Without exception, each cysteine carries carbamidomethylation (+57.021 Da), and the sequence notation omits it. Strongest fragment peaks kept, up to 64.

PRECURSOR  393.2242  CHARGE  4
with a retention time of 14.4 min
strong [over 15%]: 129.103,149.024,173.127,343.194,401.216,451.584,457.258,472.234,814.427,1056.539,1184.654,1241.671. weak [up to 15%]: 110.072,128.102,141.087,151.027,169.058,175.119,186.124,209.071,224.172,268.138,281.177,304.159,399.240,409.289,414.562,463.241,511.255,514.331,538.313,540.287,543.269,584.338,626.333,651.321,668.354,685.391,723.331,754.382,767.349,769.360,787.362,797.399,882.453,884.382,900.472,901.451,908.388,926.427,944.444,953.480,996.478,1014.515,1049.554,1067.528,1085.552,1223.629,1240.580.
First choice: SIKGKLEEQRPER [0.99]
Mods: none
Monoisotopic mass: 1568.8635 Da
Error: +2.7 ppm
Bonds covered: 10 of 12
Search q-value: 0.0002
Peak identities: 173.127 -> a2, 175.119 -> y1, 186.124 -> int(KG), 304.159 -> y2, 343.194 -> y5^2+, 401.216 -> y3, 414.562 -> y10^3+, 457.258 -> y11^3+, 472.234 -> y7^2+, 514.331 -> b5, 540.287 -> y4-NH3, 668.354 -> y5-NH3, 685.391 -> y11^2+, 797.399 -> y6-NH3, 814.427 -> y6, 926.427 -> y7-NH3, 1056.539 -> y8, 1184.654 -> y9, 1223.629 -> y10-H2O, 1241.671 -> y10

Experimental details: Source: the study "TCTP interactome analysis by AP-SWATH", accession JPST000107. The biological source of the sample is Homo sapiens. Anti-FLAG immunoprecipitation of TCTP complexes, protein digestion, LC-MS/MS on a TripleTOF 5600 with data-dependent acquisition (spectral library) and SWATH acquisition. The sample: extract: anti-FLAG immunoprecipitation. Proteolytic enzyme: trypsin. Measured on TripleTOF 5600.